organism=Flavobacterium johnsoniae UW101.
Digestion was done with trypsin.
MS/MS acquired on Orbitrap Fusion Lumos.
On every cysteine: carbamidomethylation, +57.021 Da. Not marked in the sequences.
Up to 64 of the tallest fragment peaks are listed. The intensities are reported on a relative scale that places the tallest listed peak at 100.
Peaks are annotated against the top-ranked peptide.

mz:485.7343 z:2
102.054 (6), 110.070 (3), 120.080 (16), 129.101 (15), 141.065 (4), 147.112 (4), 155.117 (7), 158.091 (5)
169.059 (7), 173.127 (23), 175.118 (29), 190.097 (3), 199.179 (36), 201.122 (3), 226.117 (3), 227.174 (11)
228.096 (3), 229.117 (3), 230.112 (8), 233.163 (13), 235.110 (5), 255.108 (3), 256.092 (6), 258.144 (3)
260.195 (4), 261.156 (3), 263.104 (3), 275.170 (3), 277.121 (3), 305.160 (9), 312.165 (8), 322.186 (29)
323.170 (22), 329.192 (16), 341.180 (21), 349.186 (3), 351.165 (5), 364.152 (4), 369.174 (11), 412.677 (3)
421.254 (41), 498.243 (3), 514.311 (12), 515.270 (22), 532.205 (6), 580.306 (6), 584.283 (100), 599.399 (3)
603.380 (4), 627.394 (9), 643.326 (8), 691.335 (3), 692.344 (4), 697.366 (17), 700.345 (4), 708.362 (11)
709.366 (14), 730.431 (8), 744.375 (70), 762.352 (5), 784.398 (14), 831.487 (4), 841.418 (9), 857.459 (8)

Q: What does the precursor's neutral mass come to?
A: It comes to 969.454 Da, via (m/z − 1.00728) × 2.

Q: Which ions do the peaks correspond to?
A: y1 at 175.118; y2 at 322.186; y3 at 421.254; y4 at 584.283; y5 at 697.366; y5++ at 349.186; y6 at 784.398; y7 at 841.418; y1-NH3 at 158.091; y2-NH3 at 305.160; b2-H2O at 169.059; b3-H2O at 256.092; b4-H2O at 369.174; b5-H2O at 532.205; a1 at 102.054; int(SI-CO) at 173.127; int(SI) at 201.122; int(M[+31.9898]V-CO) at 235.110; int(GSI) at 258.144; int(M[+31.9898]V) at 263.104; int(IM[+31.9898]) at 277.121; int(SIM[+31.9898]) at 364.152; F immonium at 120.080

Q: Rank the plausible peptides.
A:
1) EGSIM[+31.9898]VFR (0.90)

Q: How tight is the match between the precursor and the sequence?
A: That is an error of -5.1 ppm, since the calculated m/z is 485.7368.